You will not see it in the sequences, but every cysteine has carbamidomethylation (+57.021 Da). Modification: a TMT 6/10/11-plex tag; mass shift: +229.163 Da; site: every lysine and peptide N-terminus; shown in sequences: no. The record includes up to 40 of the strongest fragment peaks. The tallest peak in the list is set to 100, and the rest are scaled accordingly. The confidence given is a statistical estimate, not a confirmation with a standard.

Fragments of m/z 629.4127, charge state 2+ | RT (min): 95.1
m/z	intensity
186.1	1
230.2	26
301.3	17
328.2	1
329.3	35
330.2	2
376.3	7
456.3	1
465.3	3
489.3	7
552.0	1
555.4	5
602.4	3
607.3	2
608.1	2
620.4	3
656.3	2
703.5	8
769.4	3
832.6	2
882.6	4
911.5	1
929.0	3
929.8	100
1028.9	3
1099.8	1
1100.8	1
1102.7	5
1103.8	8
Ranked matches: {"VPETILK": 0.99}
Modified residues: only the fixed ones; Chemical formula: C53[13C]8H106N10[15N]2O15; Calculated monoisotopic mass: 1256.8110 Da; Error: -0.1 ppm; Matched intensity: 77%; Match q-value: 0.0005; Protein: 60S ribosomal protein L7 (PAPYR_6524, A0ABQ8UI34); Species: Paratrimastix pyriformis; Precursor neutral mass: 1256.811 Da; Order not shown by the fragments: none
What each peak is:
| m/z | ion |
|---|---|
| 301.3 | a1 |
| 329.3 | b1 |
| 376.3 | y1 |
| 465.3 | y6++ |
| 489.3 | y2 |
| 555.4 | b3 |
| 602.4 | y3 |
| 620.4 | prec-H2O++ |
| 656.3 | b4 |
| 703.5 | y4 |
| 769.4 | b5 |
| 832.6 | y5 |
| 882.6 | b6 |
| 929.8 | y6 |

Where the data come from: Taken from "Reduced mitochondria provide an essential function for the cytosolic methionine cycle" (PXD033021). Organism of origin: Paratrimastix pyriformis. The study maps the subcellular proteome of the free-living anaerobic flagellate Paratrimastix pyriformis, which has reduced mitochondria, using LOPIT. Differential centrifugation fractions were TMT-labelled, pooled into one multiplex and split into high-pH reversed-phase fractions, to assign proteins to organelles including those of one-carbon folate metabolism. Digestion of the proteins employed trypsin. Spectra were acquired by CID fragmentation; the instrument was Orbitrap Fusion. Fragments were measured at unit resolution, so match them within 0.5 m/z.